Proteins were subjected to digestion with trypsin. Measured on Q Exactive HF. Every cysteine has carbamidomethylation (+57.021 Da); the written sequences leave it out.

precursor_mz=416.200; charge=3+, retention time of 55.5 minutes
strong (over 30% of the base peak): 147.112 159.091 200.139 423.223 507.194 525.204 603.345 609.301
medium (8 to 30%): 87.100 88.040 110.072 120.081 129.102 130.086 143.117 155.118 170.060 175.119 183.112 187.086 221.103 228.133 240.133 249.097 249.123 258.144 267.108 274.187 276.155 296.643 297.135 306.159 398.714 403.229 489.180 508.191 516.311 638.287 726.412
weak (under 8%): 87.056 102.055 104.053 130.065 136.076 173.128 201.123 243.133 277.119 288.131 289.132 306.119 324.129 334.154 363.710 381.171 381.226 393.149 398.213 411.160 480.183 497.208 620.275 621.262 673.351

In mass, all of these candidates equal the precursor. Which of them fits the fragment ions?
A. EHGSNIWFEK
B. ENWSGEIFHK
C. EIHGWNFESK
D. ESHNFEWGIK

Pick A, EHGSNIWFEK.

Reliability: very strong
Identified fragments:
mz,ion
200.139,int NI-CO
159.091,Imm-W
423.223,y3
525.204,b5
609.301,y4
507.194,b5-H2O
147.112,y1
129.102,y1-H2O
258.144,y2-H2O
276.155,y2
267.108,b2
120.081,Imm-F
249.097,b2-H2O
130.086,y1-NH3
638.287,b6
228.133,int NI
296.643,y4-NH3²⁺
306.159,int WF-CO
249.123,int FE-CO
110.072,Imm-H
306.119,b3-H2O
393.149,b4-H2O
324.129,b3
621.262,b6-NH3
334.154,int WF
277.119,int FE
620.275,b6-H2O
102.055,a1
87.056,Imm-N
411.160,b4
497.208,a5